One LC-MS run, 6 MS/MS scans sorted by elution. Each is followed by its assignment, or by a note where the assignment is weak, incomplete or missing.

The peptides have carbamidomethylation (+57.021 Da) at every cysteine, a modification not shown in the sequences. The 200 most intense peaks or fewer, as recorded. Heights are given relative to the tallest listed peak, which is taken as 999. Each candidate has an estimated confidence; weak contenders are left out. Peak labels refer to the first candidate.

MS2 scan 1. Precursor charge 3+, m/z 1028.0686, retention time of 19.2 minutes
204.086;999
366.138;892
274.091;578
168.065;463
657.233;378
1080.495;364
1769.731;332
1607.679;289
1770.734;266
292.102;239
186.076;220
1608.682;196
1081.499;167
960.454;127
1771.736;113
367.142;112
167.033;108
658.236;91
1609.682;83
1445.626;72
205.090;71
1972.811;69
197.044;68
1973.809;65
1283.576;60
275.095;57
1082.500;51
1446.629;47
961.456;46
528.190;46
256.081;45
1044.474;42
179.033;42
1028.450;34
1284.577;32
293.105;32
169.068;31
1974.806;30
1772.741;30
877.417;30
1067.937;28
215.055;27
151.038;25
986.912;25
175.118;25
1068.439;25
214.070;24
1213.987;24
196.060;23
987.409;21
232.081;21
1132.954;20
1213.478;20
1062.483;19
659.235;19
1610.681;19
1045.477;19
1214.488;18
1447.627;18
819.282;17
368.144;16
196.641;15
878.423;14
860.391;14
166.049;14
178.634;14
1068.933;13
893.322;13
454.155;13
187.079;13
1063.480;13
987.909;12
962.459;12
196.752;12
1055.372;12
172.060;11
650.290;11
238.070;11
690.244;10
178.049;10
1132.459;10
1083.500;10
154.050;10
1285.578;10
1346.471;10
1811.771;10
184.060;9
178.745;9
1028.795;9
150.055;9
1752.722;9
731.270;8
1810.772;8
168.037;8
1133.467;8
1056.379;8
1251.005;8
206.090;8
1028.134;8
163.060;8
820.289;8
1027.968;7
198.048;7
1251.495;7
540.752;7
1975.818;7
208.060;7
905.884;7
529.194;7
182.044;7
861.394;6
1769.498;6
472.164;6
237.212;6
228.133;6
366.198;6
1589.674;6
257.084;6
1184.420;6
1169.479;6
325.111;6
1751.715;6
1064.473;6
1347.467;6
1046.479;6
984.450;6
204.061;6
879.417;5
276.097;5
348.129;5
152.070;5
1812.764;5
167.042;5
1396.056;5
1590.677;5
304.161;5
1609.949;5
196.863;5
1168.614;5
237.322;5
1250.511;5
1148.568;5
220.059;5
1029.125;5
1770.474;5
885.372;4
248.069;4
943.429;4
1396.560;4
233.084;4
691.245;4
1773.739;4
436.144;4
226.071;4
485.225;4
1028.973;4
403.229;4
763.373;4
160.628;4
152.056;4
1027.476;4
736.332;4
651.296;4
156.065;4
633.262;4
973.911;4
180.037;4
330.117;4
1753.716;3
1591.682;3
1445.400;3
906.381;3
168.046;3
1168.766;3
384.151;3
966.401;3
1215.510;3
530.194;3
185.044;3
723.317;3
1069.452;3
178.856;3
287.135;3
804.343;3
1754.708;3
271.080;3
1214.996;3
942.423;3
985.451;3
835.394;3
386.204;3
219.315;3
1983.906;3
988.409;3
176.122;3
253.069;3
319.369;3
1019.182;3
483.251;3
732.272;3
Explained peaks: 204.09 [ox HexNAc] | 366.14 [ox HexHexNAc] | 274.09 [ox NeuAc-H2O] | 168.07 [ox HexNAc-2H2O] | 657.23 [ox HexHexNAcNeuAc] | 1080.50 [Y1] | 1769.73 [Y5] | 1607.68 [Y4] | 1770.73 [Y5 iso1] | 292.10 [ox NeuAc] | 186.08 [ox HexNAc-H2O] | 1608.68 [Y4 iso1] | 1081.50 [Y1 iso1] | 1771.74 [Y5 iso2] | 367.14 [ox HexHexNAc iso1] | 658.24 [ox HexHexNAcNeuAc iso1] | 1609.68 [Y4 iso2] | 1445.63 [Y3] | 205.09 [ox HexNAc iso1] | 1283.58 [Y2] | 275.10 [ox NeuAc-H2O iso1] | 1082.50 [Y1 iso2] | 1446.63 [Y3 iso1] | 528.19 [ox Hex2HexNAc] | 1284.58 [Y2 iso1] | 293.11 [ox NeuAc iso1] | 169.07 [ox HexNAc-2H2O iso1] | 1772.74 [Y5 iso3] | 877.42 [Y0] | 175.12 [y1] | 659.24 [ox HexHexNAcNeuAc iso2] | 1610.68 [Y4 iso3] | 1447.63 [Y3 iso2] | 368.14 [ox HexHexNAc iso2] | 878.42 [Y0 iso1] | 187.08 [ox HexNAc-H2O iso1] | 650.29 [y5] | 1083.50 [Y1 iso3] | 1285.58 [Y2 iso2] | 529.19 [ox Hex2HexNAc iso1] | 276.10 [ox NeuAc-H2O iso2] | 248.07 [int SC] | 651.30 [y5 iso1] | 530.19 [ox Hex2HexNAc iso2] | 176.12 [y1 iso1]
Peptide call: N[Glycan:HexNAc4Hex5NeuAc2]ISCVER [0.90]
PTMs: an N-glycan of composition HexNAc4Hex5NeuAc2 on N1
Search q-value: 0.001

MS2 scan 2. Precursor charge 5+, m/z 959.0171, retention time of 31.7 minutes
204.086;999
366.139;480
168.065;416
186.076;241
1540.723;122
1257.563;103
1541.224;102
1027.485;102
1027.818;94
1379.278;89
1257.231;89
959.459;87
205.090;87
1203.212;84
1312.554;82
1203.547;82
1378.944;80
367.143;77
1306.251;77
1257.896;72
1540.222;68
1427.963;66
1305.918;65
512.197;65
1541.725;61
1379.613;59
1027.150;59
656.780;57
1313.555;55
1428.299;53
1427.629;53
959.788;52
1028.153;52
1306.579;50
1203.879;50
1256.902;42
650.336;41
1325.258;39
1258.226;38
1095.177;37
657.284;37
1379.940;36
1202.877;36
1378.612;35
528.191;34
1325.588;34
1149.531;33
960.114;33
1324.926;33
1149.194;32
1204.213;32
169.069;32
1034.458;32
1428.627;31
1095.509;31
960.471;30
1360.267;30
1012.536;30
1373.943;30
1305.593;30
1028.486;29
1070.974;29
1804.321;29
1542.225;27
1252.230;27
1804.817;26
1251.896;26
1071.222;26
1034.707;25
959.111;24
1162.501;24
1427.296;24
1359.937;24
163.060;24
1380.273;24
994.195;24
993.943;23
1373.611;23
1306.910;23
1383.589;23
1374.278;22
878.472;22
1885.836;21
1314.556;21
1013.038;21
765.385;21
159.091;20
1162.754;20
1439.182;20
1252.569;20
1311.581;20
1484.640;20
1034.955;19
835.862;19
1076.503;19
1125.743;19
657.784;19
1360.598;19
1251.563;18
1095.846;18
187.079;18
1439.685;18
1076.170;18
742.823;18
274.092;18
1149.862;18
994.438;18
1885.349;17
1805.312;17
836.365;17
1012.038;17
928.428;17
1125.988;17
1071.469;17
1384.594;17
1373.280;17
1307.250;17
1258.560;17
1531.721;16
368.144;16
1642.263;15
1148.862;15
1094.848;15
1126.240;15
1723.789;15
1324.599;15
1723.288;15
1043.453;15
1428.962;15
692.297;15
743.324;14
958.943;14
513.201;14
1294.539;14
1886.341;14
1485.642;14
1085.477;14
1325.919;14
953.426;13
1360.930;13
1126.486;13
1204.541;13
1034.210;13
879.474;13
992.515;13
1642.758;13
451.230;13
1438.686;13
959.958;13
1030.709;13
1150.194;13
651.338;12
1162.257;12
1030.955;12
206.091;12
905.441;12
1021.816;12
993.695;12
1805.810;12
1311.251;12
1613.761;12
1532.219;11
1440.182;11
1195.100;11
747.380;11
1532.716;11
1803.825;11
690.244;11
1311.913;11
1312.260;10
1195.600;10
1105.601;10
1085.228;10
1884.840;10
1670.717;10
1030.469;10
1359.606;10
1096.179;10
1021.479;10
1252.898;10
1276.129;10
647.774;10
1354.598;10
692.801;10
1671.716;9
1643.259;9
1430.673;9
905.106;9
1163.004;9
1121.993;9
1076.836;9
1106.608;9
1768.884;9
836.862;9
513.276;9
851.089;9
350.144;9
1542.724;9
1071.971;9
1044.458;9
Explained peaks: 204.09 [ox HexNAc] | 366.14 [ox HexHexNAc] | 168.07 [ox HexNAc-2H2O] | 186.08 [ox HexNAc-H2O] | 1540.72 [Y1 2+ iso1] | 1257.56 [Y5 3+ iso2] | 1541.22 [Y1 2+ iso2] | 1027.49 [Y1 3+ iso1] | 1027.82 [Y1 3+ iso2] | 1257.23 [Y5 3+ iso1] | 205.09 [ox HexNAc iso1] | 1203.21 [Y4 3+ iso1] | 1312.55 [y12] | 1203.55 [Y4 3+ iso2] | 367.14 [ox HexHexNAc iso1] | 1257.90 [Y5 3+ iso3] | 1540.22 [Y1 2+] | 512.20 [ox HexHexNAcFuc] | 1541.73 [Y1 2+ iso3] | 1027.15 [Y1 3+] | 656.78 [y12 2+] | 1313.56 [y12 iso1] | 1028.15 [Y1 3+ iso3] | 1203.88 [Y4 3+ iso3] | 1256.90 [Y5 3+] | 650.34 [y6] | 1095.18 [Y2 3+ iso1] | 657.28 [y12 2+ iso1] | 1202.88 [Y4 3+] | 528.19 [ox Hex2HexNAc] | 1149.53 [Y3 3+ iso2] | 1149.19 [Y3 3+ iso1] | 169.07 [ox HexNAc-2H2O iso1] | 1095.51 [Y2 3+ iso2] | 1804.32 [Y4 2+ iso1] | 1804.82 [Y4 2+ iso2] | 1383.59 [y13] | 878.47 [b9] | 1885.84 [y17 iso1] | 1314.56 [y12 iso2] | 765.39 [b8] | 159.09 [imm W] | 1439.18 [Y0 2+ iso1] | 1484.64 [y14] | 835.86 [y15 2+] | 657.78 [y12 2+ iso2] | 1095.85 [Y2 3+ iso3] | 187.08 [ox HexNAc-H2O iso1] | 1439.69 [Y0 2+ iso2] | 742.82 [y14 2+] | 1149.86 [Y3 3+ iso3] | 1805.31 [Y4 2+ iso3] | 836.37 [y15 2+ iso1] | 928.43 [y8] | 1384.59 [y13 iso1] | 368.14 [ox HexHexNAc iso2] | 1148.86 [Y3 3+] | 1094.85 [Y2 3+] | 1043.45 [y9] | 692.30 [y13 2+] | 743.32 [y14 2+ iso1] | 513.20 [ox HexHexNAcFuc iso1] | 1294.54 [y12-H2O] | 1485.64 [y14 iso1] | 879.47 [b9 iso1] | 992.52 [b10] | 451.23 [b4] | 1438.69 [Y0 2+] | 651.34 [y6 iso1] | 206.09 [ox HexNAc iso2] | 1440.18 [Y0 2+ iso3] | 1803.83 [Y4 2+] | 1105.60 [b11] | 1884.84 [y17] | 1670.72 [y15] | 692.80 [y13 2+ iso1] | 1671.72 [y15 iso1] | 1106.61 [b11 iso1] | 836.86 [y15 2+ iso2] | 1044.46 [y9 iso1]
Peptide call: AEIHGGSLINLTWTAPGDDYDHGTAHK plus an N-glycan near 1915 Da; its composition is open [0.90]

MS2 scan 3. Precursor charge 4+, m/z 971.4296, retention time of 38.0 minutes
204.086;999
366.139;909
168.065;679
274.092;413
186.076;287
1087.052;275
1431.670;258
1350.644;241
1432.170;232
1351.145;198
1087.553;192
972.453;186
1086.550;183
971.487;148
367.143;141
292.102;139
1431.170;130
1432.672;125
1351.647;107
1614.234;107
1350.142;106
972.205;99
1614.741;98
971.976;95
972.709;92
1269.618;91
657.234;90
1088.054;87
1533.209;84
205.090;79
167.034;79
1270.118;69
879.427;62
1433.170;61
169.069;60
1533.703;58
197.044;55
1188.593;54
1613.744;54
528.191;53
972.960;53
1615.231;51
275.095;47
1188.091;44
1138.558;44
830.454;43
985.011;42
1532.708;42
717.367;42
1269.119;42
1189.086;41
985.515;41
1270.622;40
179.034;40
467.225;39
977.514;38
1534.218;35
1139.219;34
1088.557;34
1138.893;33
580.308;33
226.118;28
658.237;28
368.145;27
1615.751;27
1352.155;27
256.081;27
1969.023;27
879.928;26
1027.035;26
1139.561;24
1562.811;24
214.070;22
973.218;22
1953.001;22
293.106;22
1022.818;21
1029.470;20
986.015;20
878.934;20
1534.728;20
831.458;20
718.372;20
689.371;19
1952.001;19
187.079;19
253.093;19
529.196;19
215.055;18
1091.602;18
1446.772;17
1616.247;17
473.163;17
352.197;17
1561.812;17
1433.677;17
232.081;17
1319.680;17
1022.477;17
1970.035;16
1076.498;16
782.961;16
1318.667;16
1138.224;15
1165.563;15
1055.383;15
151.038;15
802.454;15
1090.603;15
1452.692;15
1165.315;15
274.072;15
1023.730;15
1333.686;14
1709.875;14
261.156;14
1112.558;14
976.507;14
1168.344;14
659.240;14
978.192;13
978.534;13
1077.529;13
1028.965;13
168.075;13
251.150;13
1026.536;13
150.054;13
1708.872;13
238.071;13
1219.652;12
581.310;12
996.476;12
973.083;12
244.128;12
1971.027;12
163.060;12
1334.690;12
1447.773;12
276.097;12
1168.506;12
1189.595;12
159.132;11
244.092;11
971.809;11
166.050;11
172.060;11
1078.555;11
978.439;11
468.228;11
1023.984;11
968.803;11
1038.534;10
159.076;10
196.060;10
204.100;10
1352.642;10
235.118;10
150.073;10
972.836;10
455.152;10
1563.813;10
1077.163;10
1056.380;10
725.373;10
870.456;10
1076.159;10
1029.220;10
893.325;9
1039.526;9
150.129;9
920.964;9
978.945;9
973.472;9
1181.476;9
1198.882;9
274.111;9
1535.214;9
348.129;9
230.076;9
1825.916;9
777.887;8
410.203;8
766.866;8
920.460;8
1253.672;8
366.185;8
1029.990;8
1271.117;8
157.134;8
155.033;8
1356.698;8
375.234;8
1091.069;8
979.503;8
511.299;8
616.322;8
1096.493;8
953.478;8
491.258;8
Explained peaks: 204.09 [ox HexNAc] | 366.14 [ox HexHexNAc] | 168.07 [ox HexNAc-2H2O] | 274.09 [ox NeuAc-H2O] | 186.08 [ox HexNAc-H2O] | 1087.05 [Y1 2+ iso1] | 1431.67 [Y5 2+ iso1] | 1350.64 [Y4 2+ iso1] | 1432.17 [Y5 2+ iso2] | 1351.15 [Y4 2+ iso2] | 1087.55 [Y1 2+ iso2] | 1086.55 [Y1 2+] | 367.14 [ox HexHexNAc iso1] | 292.10 [ox NeuAc] | 1431.17 [Y5 2+] | 1432.67 [Y5 2+ iso3] | 1351.65 [Y4 2+ iso3] | 1350.14 [Y4 2+] | 1269.62 [Y3 2+ iso1] | 657.23 [ox HexHexNAcNeuAc] | 1088.05 [Y1 2+ iso3] | 205.09 [ox HexNAc iso1] | 1270.12 [Y3 2+ iso2] | 879.43 [y7] | 169.07 [ox HexNAc-2H2O iso1] | 1188.59 [Y2 2+ iso1] | 528.19 [ox Hex2HexNAc] | 275.10 [ox NeuAc-H2O iso1] | 1188.09 [Y2 2+] | 830.45 [b7] | 985.01 [Y0 2+] | 717.37 [b6] | 1269.12 [Y3 2+] | 1189.09 [Y2 2+ iso2] | 985.52 [Y0 2+ iso1] | 1270.62 [Y3 2+ iso3] | 467.23 [b4] | 977.51 [b8] | 580.31 [b5] | 658.24 [ox HexHexNAcNeuAc iso1] | 368.15 [ox HexHexNAc iso2] | 1969.02 [Y0] | 1562.81 [b13 iso1] | 293.11 [ox NeuAc iso1] | 986.02 [Y0 2+ iso2] | 831.46 [b7 iso1] | 718.37 [b6 iso1] | 689.37 [a6] | 187.08 [ox HexNAc-H2O iso1] | 253.09 [int HD] | 529.20 [ox Hex2HexNAc iso1] | 1091.60 [b9 iso1] | 1446.77 [b12] | 352.20 [b3] | 1561.81 [b13] | 1970.04 [Y0 iso1] | 802.45 [a7] | 1090.60 [b9] | 1333.69 [b11] | 1709.88 [b14 iso1] | 261.16 [y2] | 659.24 [ox HexHexNAcNeuAc iso2] | 251.15 [int IH] | 1708.87 [b14] | 1219.65 [b10] | 581.31 [b5 iso1] | 244.13 [y2-NH3] | 1971.03 [Y0 iso2] | 1334.69 [b11 iso1] | 1447.77 [b12 iso1] | 276.10 [ox NeuAc-H2O iso2] | 1189.60 [Y2 2+ iso3] | 244.09 [int EN] | 468.23 [b4 iso1] | 1563.81 [b13 iso2] | 511.30 [int LHLF]
Peptide call: TIHDLHLFIENIDFN[Glycan:HexNAc4Hex5NeuAc1]K [0.90]
PTMs: an N-glycan of composition HexNAc4Hex5NeuAc1 on N15
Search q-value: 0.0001

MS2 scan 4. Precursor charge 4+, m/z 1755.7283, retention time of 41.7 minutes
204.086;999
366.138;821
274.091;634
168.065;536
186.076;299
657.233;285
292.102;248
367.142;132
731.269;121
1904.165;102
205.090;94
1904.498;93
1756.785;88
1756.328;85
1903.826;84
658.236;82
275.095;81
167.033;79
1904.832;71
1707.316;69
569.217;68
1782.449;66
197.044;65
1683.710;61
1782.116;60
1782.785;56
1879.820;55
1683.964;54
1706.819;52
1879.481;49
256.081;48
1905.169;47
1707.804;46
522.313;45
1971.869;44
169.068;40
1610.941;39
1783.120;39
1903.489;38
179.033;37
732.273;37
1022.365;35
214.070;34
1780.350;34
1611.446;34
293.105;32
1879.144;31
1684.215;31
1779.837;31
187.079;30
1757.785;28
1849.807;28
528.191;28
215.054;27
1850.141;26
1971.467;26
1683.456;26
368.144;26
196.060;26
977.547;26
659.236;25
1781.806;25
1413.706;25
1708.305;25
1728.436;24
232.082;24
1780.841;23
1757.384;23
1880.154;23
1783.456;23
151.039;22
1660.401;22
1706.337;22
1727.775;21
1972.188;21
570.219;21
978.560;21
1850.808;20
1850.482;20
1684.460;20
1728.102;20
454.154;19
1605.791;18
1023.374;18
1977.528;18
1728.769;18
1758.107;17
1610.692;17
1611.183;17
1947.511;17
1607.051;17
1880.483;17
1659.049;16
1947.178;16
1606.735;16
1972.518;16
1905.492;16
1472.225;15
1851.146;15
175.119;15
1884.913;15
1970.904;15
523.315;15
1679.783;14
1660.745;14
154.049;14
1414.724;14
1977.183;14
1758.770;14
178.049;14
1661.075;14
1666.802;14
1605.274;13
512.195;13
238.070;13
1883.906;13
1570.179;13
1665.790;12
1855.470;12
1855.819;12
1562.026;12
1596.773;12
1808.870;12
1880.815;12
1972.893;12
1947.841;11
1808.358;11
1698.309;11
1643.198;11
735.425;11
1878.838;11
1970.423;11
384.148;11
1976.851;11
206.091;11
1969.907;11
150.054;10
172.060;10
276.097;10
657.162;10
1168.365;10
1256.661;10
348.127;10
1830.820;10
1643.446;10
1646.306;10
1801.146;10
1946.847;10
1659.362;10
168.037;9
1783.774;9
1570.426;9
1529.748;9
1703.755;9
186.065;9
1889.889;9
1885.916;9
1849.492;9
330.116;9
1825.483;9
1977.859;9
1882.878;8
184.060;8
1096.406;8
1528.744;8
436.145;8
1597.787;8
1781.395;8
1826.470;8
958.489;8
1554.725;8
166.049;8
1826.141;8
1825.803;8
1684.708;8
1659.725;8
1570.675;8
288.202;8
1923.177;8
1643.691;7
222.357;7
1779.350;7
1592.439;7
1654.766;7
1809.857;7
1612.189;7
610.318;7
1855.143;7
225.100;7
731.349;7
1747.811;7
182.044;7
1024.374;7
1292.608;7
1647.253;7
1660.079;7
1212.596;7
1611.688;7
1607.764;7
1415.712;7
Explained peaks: nothing assigned
Peptide call: not identified

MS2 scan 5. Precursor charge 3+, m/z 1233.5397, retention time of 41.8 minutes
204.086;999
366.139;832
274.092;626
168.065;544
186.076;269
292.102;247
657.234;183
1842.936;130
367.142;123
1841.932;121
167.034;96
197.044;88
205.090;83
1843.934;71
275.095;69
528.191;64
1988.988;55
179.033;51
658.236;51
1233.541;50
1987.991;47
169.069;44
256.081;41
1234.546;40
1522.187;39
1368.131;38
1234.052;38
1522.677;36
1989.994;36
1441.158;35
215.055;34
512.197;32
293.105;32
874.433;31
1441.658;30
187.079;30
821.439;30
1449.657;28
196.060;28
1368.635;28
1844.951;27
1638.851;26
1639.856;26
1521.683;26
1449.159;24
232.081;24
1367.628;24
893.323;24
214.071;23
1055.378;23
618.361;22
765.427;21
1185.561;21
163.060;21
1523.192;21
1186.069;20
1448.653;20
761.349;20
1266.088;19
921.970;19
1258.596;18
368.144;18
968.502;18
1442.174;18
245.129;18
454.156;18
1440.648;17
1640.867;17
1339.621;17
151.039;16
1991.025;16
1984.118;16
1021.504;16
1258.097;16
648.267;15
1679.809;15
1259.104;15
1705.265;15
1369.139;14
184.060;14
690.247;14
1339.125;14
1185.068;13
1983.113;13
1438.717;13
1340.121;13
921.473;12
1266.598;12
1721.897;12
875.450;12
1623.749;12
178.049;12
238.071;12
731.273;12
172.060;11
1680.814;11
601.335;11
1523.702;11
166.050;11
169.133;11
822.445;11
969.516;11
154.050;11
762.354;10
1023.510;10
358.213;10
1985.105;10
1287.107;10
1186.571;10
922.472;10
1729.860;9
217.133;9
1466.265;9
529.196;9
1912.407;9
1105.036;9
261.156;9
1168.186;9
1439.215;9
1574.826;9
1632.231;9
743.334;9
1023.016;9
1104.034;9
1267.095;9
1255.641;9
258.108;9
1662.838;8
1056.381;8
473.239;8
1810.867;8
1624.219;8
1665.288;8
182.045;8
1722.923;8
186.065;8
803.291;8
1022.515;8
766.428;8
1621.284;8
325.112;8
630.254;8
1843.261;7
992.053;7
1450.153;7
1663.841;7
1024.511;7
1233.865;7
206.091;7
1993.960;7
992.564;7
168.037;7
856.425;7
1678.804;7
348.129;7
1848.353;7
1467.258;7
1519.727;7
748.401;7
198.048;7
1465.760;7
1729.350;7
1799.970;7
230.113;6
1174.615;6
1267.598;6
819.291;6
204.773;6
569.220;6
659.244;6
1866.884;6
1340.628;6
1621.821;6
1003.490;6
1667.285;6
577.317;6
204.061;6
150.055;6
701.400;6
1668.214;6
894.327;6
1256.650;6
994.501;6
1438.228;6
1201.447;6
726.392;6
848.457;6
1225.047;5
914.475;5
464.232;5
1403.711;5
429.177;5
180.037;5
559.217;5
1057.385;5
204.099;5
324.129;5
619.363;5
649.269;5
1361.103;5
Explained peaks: 204.09 [ox HexNAc] | 366.14 [ox HexHexNAc] | 274.09 [ox NeuAc-H2O] | 168.07 [ox HexNAc-2H2O] | 186.08 [ox HexNAc-H2O] | 292.10 [ox NeuAc] | 657.23 [ox HexHexNAcNeuAc] | 1842.94 [Y1 iso1] | 367.14 [ox HexHexNAc iso1] | 1841.93 [Y1] | 205.09 [ox HexNAc iso1] | 1843.93 [Y1 iso2] | 275.10 [ox NeuAc-H2O iso1] | 528.19 [ox Hex2HexNAc] | 1988.99 [Y1+Fuc iso1] | 658.24 [ox HexHexNAcNeuAc iso1] | 1233.54 [p 3+] | 1987.99 [Y1+Fuc] | 169.07 [ox HexNAc-2H2O iso1] | 1989.99 [Y1+Fuc iso2] | 512.20 [ox HexHexNAcFuc] | 293.11 [ox NeuAc iso1] | 874.43 [b8] | 187.08 [ox HexNAc-H2O iso1] | 1844.95 [Y1 iso3] | 1638.85 [Y0] | 1639.86 [Y0 iso1] | 618.36 [y5] | 765.43 [y6] | 1185.56 [Y4 2+ iso1] | 1186.07 [Y4 2+ iso2] | 761.35 [b7] | 1266.09 [Y5 2+] | 921.97 [Y1 2+ iso1] | 368.14 [ox HexHexNAc iso2] | 245.13 [int FP] | 1640.87 [Y0 iso2] | 1021.50 [b9] | 648.27 [b6] | 1185.07 [Y4 2+] | 921.47 [Y1 2+] | 1266.60 [Y5 2+ iso1] | 601.34 [y5-NH3] | 762.35 [b7 iso1] | 358.21 [int IFP] | 1186.57 [Y4 2+ iso3] | 922.47 [Y1 2+ iso2] | 217.13 [int FP-CO] | 529.20 [ox Hex2HexNAc iso1] | 1267.10 [Y5 2+ iso2] | 258.11 [int QE] | 1022.52 [b9 iso1] | 766.43 [y6 iso1] | 1233.87 [p 3+ iso1] | 206.09 [ox HexNAc iso2] | 230.11 [int TQ] | 1267.60 [Y5 2+ iso3] | 659.24 [ox HexHexNAcNeuAc iso2] | 619.36 [y5 iso1] | 649.27 [b6 iso1]
Peptide call: MTQESALIFPFLN[Glycan:HexNAc4Hex5Fuc1NeuAc1]K [0.90]
PTMs: an N-glycan of composition HexNAc4Hex5Fuc1NeuAc1 on N13
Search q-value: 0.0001

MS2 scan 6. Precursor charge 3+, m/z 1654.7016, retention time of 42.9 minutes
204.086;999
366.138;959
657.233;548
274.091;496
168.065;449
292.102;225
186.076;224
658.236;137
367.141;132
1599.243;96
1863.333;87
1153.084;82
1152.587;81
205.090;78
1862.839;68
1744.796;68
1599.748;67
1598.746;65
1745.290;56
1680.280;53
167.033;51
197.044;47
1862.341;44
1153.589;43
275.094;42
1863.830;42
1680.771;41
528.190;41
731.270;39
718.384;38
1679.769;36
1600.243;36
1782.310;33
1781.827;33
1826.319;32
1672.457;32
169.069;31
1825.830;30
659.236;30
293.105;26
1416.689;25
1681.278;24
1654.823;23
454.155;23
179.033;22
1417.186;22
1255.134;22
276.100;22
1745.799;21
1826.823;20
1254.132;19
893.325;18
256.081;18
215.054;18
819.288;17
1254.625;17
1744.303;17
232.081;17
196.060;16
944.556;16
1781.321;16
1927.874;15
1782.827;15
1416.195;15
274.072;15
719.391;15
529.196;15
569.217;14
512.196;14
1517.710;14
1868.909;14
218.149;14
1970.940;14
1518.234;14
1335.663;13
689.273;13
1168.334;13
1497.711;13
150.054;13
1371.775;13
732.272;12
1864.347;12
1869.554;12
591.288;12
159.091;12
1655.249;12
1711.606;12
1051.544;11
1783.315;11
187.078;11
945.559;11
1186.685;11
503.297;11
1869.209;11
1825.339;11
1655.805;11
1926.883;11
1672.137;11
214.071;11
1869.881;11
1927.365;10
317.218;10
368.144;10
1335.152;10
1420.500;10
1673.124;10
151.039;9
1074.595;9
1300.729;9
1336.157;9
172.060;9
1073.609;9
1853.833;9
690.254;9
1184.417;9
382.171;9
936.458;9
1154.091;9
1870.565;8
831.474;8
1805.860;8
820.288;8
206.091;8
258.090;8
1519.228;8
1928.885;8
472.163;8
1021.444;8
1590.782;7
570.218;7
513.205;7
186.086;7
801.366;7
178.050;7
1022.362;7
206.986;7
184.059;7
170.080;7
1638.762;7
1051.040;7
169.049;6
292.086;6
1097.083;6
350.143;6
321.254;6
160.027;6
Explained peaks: 204.09 [ox HexNAc] | 366.14 [ox HexHexNAc] | 657.23 [ox HexHexNAcNeuAc] | 274.09 [ox NeuAc-H2O] | 168.07 [ox HexNAc-2H2O] | 292.10 [ox NeuAc] | 186.08 [ox HexNAc-H2O] | 658.24 [ox HexHexNAcNeuAc iso1] | 367.14 [ox HexHexNAc iso1] | 1153.08 [Y1 2+ iso1] | 1152.59 [Y1 2+] | 205.09 [ox HexNAc iso1] | 1153.59 [Y1 2+ iso2] | 275.09 [ox NeuAc-H2O iso1] | 528.19 [ox Hex2HexNAc] | 718.38 [y6] | 169.07 [ox HexNAc-2H2O iso1] | 659.24 [ox HexHexNAcNeuAc iso2] | 293.11 [ox NeuAc iso1] | 1416.69 [Y4 2+ iso1] | 1417.19 [Y4 2+ iso2] | 1255.13 [Y2 2+ iso2] | 1254.13 [Y2 2+] | 1254.63 [Y2 2+ iso1] | 944.56 [y8] | 1416.20 [Y4 2+] | 719.39 [y6 iso1] | 529.20 [ox Hex2HexNAc iso1] | 218.15 [y2] | 1335.66 [Y3 2+ iso1] | 1371.78 [y12] | 159.09 [imm W] | 187.08 [ox HexNAc-H2O iso1] | 945.56 [y8 iso1] | 1186.69 [y10] | 503.30 [y4] | 317.22 [y3] | 368.14 [ox HexHexNAc iso2] | 1335.15 [Y3 2+] | 1336.16 [Y3 2+ iso2] | 1154.09 [Y1 2+ iso3] | 206.09 [ox HexNAc iso2] | 186.09 [int AN]
Peptide call: VLSNNSDANLELINTWVAK carrying about 2861 Da of N-glycan of unsettled composition [0.90]

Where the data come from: The protease used was trypsin. Fragmentation was done with HCD.